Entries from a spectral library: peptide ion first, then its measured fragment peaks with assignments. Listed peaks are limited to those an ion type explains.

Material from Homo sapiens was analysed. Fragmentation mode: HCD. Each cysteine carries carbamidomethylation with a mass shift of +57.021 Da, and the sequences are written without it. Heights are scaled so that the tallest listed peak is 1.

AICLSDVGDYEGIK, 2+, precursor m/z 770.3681
(129.102 0.20) <y1-H2O>,(130.086 0.06) <y1-NH3>,(133.043 0.65) <imm C(cam)>,(136.076 0.12) <imm Y>,(147.113 0.20) <y1>,
(157.097 0.09) <internal VG>,(157.134 0.53) <a2>,(185.129 0.24) <b2>,(246.127 0.61) <internal IC-CO>,(274.121 0.24) <internal IC>,
(317.218 0.19) <y3>,(345.159 0.59) <b3>,(361.154 0.08) <internal CLS>,(446.259 0.10) <y4>,(476.179 0.11) <internal CLSD>,
(609.326 0.22) <y5>,(660.304 0.04) <b6>,(669.303 0.08) <y12-H2O++>,(724.356 0.07) <y6>,(781.372 0.51) <y7>,
(880.442 0.29) <y8>,(995.466 0.27) <y9>,(1064.490 0.05) <y10-H2O>,(1082.500 1.00) <y10>,(1195.581 0.39) <y11>,
(1355.615 0.22) <y12>
Match confidence: confident